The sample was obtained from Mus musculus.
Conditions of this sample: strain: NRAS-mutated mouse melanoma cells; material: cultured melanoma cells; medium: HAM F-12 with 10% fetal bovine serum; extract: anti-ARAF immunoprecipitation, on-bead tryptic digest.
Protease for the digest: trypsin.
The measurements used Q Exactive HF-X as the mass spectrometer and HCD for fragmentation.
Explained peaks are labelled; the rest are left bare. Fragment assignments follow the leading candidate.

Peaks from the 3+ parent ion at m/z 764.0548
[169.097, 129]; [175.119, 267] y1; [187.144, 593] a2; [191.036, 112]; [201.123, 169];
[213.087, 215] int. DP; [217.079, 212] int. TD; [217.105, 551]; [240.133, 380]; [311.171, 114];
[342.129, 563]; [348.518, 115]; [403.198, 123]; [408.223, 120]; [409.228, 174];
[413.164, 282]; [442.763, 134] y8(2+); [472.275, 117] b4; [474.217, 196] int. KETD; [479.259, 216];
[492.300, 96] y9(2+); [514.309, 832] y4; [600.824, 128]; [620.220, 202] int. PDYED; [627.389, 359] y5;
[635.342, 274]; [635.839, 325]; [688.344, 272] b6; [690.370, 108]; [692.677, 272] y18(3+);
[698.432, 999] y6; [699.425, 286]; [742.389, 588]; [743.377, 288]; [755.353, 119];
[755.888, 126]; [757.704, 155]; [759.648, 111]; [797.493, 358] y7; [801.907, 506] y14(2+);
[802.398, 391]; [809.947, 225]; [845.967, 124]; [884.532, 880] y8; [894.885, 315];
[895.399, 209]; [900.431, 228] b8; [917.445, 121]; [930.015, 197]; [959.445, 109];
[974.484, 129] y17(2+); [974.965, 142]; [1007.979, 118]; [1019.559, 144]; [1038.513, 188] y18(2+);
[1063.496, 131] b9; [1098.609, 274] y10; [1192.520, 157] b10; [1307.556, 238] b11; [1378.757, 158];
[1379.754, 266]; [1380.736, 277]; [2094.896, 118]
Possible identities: {"TIKETDPDYEDVSVALPNKR": "99%"}
Mods: none; Calculated monoisotopic mass: 2289.1489 Da; Precursor error: -2.7 ppm; Backbone bonds with an ion: 14 of 19; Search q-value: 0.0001; Protein match: YEATS domain-containing protein 2 (Yeats2, Q3TUF7); Order not shown by the fragments: T1-I2, T5-D6, P7-D8, P17-K19